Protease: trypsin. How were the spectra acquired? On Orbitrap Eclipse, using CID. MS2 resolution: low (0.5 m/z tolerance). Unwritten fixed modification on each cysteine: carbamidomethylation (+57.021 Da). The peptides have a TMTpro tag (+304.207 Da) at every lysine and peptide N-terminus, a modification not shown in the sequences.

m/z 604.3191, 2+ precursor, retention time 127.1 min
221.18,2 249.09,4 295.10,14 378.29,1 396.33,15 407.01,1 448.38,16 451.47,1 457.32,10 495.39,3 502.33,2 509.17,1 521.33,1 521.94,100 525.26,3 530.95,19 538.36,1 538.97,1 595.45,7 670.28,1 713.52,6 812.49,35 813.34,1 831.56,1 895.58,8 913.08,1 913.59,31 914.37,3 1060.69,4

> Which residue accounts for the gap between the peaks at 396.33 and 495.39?
The separation is 99.06, consistent with valine (V) at residue mass 99.07.

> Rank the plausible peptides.
1. GFGFVTFE	99%

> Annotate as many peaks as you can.
295.10 -> y2 | 396.33 -> y3 | 495.39 -> y4 | 595.45 -> precursor-H2O(2+) | 713.52 -> b4 | 812.49 -> b5 | 813.34 -> b5 isotope | 895.58 -> b6-H2O | 913.59 -> b6 | 1060.69 -> b7

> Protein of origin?
Cold-inducible RNA-binding protein (Cirbp, P60824), residues 48 to 55 (shared; other genes: 5).